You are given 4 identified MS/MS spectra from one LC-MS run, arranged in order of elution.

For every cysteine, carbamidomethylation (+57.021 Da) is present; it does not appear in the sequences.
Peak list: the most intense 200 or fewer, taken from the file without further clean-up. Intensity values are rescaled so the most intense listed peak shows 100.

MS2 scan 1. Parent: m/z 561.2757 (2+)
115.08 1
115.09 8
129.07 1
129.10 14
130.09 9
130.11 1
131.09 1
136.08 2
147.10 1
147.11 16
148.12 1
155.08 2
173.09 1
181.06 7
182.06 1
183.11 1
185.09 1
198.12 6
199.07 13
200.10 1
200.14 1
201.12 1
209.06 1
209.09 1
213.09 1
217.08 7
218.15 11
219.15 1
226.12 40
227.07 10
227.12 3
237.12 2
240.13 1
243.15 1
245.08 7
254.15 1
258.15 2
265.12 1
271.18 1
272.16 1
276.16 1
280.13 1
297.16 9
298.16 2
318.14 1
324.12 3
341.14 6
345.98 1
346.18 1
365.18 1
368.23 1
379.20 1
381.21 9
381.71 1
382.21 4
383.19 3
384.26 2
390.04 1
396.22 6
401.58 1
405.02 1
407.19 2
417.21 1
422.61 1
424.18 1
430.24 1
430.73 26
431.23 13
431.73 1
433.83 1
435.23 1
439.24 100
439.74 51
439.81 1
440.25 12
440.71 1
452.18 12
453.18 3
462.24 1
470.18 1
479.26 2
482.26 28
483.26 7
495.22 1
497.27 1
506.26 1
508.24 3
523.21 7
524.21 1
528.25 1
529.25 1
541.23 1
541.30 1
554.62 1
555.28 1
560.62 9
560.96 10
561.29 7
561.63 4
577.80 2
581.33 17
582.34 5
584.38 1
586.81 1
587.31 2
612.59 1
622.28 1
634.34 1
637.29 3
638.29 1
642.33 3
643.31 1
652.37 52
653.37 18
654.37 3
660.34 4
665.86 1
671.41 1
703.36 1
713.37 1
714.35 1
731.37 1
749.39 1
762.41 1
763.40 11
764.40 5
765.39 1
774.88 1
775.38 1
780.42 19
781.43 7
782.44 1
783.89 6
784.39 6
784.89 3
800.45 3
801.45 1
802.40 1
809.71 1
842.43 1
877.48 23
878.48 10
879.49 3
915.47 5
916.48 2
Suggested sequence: EDPQAVTYAK [99%]
Chemical formula: C49H76N12O18
Precursor neutral mass: 1120.537 Da
Labelled peaks: y1-H2O = 129.10, y1-NH3 = 130.09, y1-H2O iso1 = 130.11, y1-NH3 iso1 = 131.09, Imm-Y = 136.08, y1 = 147.11, y1 iso1 = 148.12, int(DP-CO) = 185.09, int(PQ-CO) = 198.12, int(QA) = 200.10, y2-H2O = 200.14, y2-NH3 = 201.12, int(DP) = 213.09, a2 = 217.08, y2 = 218.15, y2 iso1 = 219.15, int(PQ) = 226.12, b2-H2O = 227.07, int(PQ) iso1 = 227.12, int(TY-CO) = 237.12, b2 = 245.08, int(AVT-H2O) = 254.15, int(TY) = 265.12, int(AVT) = 272.16, int(PQA) = 297.16, int(PQA) iso1 = 298.16, b3-H2O = 324.12, int(DPQ) = 341.14, y3 = 381.21, y3 iso1 = 382.21, int(PQAV) = 396.22, y8-H2O++ = 430.24, y8-NH3++ = 430.73, y8-NH3++ iso1 = 431.23, y8-NH3++ iso2 = 431.73, int(AVTY) = 435.23, y8++ = 439.24, y8++ iso1 = 439.74, y8++ iso2 = 440.25, b4-H2O = 452.18, b4-H2O iso1 = 453.18, b4 = 470.18, y4 = 482.26, y4 iso1 = 483.26, int(PQAVT) = 497.27, b5-H2O = 523.21, b5-H2O iso1 = 524.21, b5 = 541.23, y5 = 581.33, y5 iso1 = 582.34, b6-H2O = 622.28, y6 = 652.37, y6 iso1 = 653.37, y6 iso2 = 654.37, int(PQAVTY) = 660.34, y7-H2O = 762.41, y7-NH3 = 763.40, y7-NH3 iso1 = 764.40, y7 = 780.42, y7 iso1 = 781.43, y7 iso2 = 782.44, y8 = 877.48, y8 iso1 = 878.48, y8 iso2 = 879.49

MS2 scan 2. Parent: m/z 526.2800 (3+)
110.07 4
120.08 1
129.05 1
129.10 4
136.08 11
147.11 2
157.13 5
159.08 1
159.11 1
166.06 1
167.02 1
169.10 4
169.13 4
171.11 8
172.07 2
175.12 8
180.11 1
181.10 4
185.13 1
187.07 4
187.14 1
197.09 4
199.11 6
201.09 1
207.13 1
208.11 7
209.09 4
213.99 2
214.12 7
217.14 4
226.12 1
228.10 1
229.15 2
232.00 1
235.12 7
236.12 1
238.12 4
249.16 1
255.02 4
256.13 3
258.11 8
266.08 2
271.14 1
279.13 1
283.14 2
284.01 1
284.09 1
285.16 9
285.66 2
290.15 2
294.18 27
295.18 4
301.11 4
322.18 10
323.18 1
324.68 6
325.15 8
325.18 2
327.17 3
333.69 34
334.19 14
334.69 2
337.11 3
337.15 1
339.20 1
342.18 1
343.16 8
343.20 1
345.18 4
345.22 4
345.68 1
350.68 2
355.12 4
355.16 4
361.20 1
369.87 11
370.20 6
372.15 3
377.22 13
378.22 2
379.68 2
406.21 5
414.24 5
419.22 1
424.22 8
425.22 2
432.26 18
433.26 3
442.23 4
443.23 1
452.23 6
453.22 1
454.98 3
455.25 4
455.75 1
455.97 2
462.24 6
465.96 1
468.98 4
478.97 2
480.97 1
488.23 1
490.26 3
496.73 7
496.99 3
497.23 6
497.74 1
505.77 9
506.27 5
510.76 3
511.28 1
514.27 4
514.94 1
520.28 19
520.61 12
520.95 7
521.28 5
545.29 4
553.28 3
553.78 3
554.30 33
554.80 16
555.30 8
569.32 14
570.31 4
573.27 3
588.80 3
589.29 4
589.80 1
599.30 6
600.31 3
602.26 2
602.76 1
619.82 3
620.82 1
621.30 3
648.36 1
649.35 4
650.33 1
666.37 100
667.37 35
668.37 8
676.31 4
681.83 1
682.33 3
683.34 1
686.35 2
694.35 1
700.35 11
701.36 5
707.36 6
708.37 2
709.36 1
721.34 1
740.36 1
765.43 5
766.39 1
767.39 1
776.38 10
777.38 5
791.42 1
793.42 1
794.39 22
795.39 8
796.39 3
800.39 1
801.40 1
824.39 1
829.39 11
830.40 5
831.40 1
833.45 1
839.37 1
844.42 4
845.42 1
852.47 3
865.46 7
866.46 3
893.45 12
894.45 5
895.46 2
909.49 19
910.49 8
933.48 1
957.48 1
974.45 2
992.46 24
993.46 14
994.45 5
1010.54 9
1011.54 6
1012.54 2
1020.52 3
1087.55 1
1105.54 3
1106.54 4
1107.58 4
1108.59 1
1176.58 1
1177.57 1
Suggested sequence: QPLMPTGSVPHSGLR [99%]
Chemical formula: C68H113N21O20S
Precursor neutral mass: 1575.818 Da
Labelled peaks: Imm-H = 110.07, int(TG) = 159.08, int(GL) = 171.11, y1 = 175.12, int(PT-H2O) = 181.10, int(PT) = 199.11, int(PH-CO) = 207.13, b2-H2O = 208.11, b2-NH3 = 209.09, b2 = 226.12, int(PH) = 235.12, int(PH) iso1 = 236.12, int(PTG-H2O) = 238.12, int(PTG) = 256.13, y5++ = 285.16, y5++ iso1 = 285.66, b3-NH3 = 322.18, b3-NH3 iso1 = 323.18, y6-H2O++ = 324.68, y6-H2O++ iso1 = 325.18, y6++ = 333.69, int(VPH) = 334.19, b3 = 339.20, int(PTGS) = 343.16, int(TGSV) = 345.18, y3 = 345.22, y4 = 432.26, y4 iso1 = 433.26, int(PTGSV) = 442.23, int(LMPT) = 443.23, b4-H2O = 452.23, y9++ = 455.25, y9++ iso1 = 455.75, y10++ = 505.77, y10++ iso1 = 506.27, precursor-H2O+++ = 520.28, precursor-H2O+++ iso1 = 520.61, precursor-H2O+++ iso2 = 520.95, precursor-H2O+++ iso3 = 521.28, y11-H2O++ = 545.29, y11++ = 554.30, y11++ iso1 = 554.80, y11++ iso2 = 555.30, y5 = 569.32, y12++ = 619.82, y6-H2O = 648.36, y6-NH3 = 649.35, b6-H2O = 650.33, y6 = 666.37, y6 iso1 = 667.37, y6 iso2 = 668.37, b7-H2O = 707.36, b7-H2O iso1 = 708.37, b7-H2O iso2 = 709.36, y7 = 765.43, b8-H2O = 794.39, b8-H2O iso1 = 795.39, b8-H2O iso2 = 796.39, y8 = 852.47, b9-H2O = 893.45, b9-H2O iso1 = 894.45, b9-H2O iso2 = 895.46, y9 = 909.49, y9 iso1 = 910.49, y10 = 1010.54, y10 iso1 = 1011.54, y10 iso2 = 1012.54, y11 = 1107.58, y11 iso1 = 1108.59

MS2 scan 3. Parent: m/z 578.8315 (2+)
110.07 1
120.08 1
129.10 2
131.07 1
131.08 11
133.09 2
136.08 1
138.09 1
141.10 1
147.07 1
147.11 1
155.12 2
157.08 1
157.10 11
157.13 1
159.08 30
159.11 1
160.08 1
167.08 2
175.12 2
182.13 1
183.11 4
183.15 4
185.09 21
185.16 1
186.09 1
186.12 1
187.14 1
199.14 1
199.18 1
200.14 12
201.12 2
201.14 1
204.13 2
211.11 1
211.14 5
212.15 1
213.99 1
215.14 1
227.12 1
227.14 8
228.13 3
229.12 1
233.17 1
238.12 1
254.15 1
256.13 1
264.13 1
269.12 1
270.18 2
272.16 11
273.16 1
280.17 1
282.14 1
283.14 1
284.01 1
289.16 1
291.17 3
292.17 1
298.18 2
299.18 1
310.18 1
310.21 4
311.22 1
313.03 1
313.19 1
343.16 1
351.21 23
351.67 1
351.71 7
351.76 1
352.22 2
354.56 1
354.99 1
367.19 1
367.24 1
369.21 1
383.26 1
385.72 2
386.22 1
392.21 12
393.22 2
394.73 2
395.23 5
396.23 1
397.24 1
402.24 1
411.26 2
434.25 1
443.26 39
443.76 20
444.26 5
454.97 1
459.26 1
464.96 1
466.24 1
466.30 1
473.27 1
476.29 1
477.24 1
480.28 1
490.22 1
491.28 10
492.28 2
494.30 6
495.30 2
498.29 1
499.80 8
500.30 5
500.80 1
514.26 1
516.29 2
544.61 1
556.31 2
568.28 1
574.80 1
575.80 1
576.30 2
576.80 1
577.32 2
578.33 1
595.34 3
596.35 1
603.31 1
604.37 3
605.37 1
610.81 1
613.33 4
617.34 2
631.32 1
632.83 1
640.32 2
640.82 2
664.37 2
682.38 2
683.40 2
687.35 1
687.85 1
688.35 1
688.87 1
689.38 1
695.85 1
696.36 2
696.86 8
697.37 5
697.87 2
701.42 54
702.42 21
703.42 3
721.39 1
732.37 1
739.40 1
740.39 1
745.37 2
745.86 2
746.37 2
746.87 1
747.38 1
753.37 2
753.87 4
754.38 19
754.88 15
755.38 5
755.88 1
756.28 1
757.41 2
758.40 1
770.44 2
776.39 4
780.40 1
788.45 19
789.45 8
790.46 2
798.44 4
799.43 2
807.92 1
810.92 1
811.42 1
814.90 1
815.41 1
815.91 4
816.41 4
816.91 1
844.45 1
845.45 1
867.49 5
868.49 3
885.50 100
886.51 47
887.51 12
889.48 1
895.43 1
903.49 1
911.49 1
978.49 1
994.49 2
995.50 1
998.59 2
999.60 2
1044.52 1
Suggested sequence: SALPSPLVTSGK [99%]
Chemical formula: C51H89N13O17
Precursor neutral mass: 1155.648 Da
Labelled peaks: y1-H2O = 129.10, a2 = 131.08, y1 = 147.11, int(PS-CO) = 157.10, b2 = 159.08, b2 iso1 = 160.08, int(PS-H2O) = 167.08, int(VT-H2O) = 183.11, int(LP-CO) = 183.15, int(PS) = 185.09, int(PS) iso1 = 186.09, y2-H2O = 186.12, int(VT) = 201.12, y2 = 204.13, int(LP) = 211.14, int(LP) iso1 = 212.15, b3-H2O = 254.15, int(PSP-H2O) = 264.13, b3 = 272.16, b3 iso1 = 273.16, int(LPS-H2O) = 280.17, int(PSP) = 282.14, y3 = 291.17, y3 iso1 = 292.17, int(LPS) = 298.18, int(LPS) iso1 = 299.18, int(PLV) = 310.21, int(PLV) iso1 = 311.22, y7++ = 351.21, y7++ iso1 = 351.71, y7++ iso2 = 352.22, b4 = 369.21, y8-H2O++ = 385.72, y8-H2O++ iso1 = 386.22, y4 = 392.21, y4 iso1 = 393.22, y8++ = 394.73, int(LPSP) = 395.23, int(LPSP) iso1 = 396.23, int(SPLV) = 397.24, int(PLVT) = 411.26, y9-H2O++ = 434.25, y9++ = 443.26, y9++ iso1 = 443.76, y9++ iso2 = 444.26, y5-H2O = 473.27, y5 = 491.28, y5 iso1 = 492.28, int(PSPLV) = 494.30, int(PSPLV) iso1 = 495.30, int(PLVTS) = 498.29, y10++ = 499.80, y10++ iso1 = 500.30, y10++ iso2 = 500.80, int(PSPLVT) = 595.34, int(PSPLVT) iso1 = 596.35, y6 = 604.37, y6 iso1 = 605.37, y7-H2O = 683.40, y7 = 701.42, y7 iso1 = 702.42, y7 iso2 = 703.42, y8-H2O = 770.44, y8 = 788.45, y8 iso1 = 789.45, y8 iso2 = 790.46, y9-H2O = 867.49, y9-H2O iso1 = 868.49, y9 = 885.50, y9 iso1 = 886.51, y9 iso2 = 887.51, y10 = 998.59, y10 iso1 = 999.60

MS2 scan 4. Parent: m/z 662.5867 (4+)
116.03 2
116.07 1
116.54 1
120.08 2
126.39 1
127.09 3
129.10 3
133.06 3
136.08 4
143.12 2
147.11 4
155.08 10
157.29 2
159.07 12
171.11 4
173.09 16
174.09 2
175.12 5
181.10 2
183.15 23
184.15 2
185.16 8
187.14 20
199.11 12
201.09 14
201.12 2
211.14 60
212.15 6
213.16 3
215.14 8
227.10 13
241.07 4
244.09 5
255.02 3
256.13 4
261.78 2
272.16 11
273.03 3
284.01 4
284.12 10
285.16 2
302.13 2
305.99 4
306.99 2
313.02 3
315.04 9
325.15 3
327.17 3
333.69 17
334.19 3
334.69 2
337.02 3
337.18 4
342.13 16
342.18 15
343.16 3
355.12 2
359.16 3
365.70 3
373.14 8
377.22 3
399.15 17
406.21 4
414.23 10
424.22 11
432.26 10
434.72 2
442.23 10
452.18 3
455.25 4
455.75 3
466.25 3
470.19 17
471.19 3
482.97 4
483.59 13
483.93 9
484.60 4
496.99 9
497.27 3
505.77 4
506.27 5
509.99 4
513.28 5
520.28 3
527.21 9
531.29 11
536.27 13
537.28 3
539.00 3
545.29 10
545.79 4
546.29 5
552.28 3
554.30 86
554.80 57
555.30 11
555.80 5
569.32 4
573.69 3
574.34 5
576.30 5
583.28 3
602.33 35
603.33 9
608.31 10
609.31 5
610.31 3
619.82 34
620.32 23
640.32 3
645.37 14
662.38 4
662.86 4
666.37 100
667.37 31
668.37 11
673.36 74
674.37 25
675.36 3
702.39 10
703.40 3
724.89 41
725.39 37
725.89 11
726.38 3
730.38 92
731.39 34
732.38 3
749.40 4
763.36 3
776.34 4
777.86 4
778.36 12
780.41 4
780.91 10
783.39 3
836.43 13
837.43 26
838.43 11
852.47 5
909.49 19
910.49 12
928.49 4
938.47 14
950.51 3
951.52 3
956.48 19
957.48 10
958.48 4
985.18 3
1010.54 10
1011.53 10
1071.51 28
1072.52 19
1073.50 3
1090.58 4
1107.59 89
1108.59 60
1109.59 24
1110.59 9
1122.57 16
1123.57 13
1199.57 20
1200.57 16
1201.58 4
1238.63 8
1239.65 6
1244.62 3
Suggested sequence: RSVSTAAGPEDQPLMPTGSVPHSGLR [99%]
Chemical formula: C111H183N35O38S
Precursor neutral mass: 2646.318 Da
Labelled peaks: int(GP-CO) = 127.09, int(GL-CO) = 143.12, int(GP) = 155.08, int(GL) = 171.11, int(TA) = 173.09, int(TA) iso1 = 174.09, y1 = 175.12, int(PT-H2O) = 181.10, int(PL-CO) = 183.15, int(PL-CO) iso1 = 184.15, int(PT) = 199.11, int(PL) = 211.14, int(PL) iso1 = 212.15, int(PE) = 227.10, int(DQ) = 244.09, int(PTG) = 256.13, int(GPE) = 284.12, y5++ = 285.16, y6++ = 333.69, int(VPH) = 334.19, b7++ = 337.18, int(PED) = 342.13, int(PLM) = 342.18, int(PTGS) = 343.16, int(EDQ-H2O) = 355.12, b8++ = 365.70, int(EDQ) = 373.14, b9++ = 414.23, y4 = 432.26, int(PTGSV) = 442.23, y9++ = 455.25, y9++ iso1 = 455.75, int(PEDQ) = 470.19, y14+++ = 483.59, y14+++ iso1 = 483.93, y10-NH3++ = 497.27, y10++ = 505.77, y10++ iso1 = 506.27, b5-H2O = 513.28, b5 = 531.29, y11-H2O++ = 545.29, y11-H2O++ iso1 = 545.79, y11-H2O++ iso2 = 546.29, y5-NH3 = 552.28, y11++ = 554.30, y11++ iso1 = 554.80, y11++ iso2 = 555.30, y11++ iso3 = 555.80, y5 = 569.32, b6 = 602.33, b6 iso1 = 603.33, y12++ = 619.82, y12++ iso1 = 620.32, a7 = 645.37, y6 = 666.37, y6 iso1 = 667.37, y6 iso2 = 668.37, b7 = 673.36, b7 iso1 = 674.37, a8 = 702.39, a8 iso1 = 703.40, y14++ = 724.89, y14++ iso1 = 725.39, y14++ iso2 = 725.89, b8 = 730.38, b8 iso1 = 731.39, b8 iso2 = 732.38, y15-NH3++ = 780.41, y16-H2O++ = 837.43, y8 = 852.47, y9 = 909.49, y9 iso1 = 910.49, a10 = 928.49, b10-H2O = 938.47, b10 = 956.48, b10 iso1 = 957.48, b10 iso2 = 958.48, y10 = 1010.54, b11 = 1071.51, b11 iso1 = 1072.52, y11-NH3 = 1090.58, y11 = 1107.59, y11 iso1 = 1108.59, y11 iso2 = 1109.59, y11 iso3 = 1110.59, b12 = 1199.57, b12 iso1 = 1200.57, b12 iso2 = 1201.58, y12 = 1238.63, y12 iso1 = 1239.65

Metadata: The sample originates from Homo sapiens. Note that fragmentation was by HCD.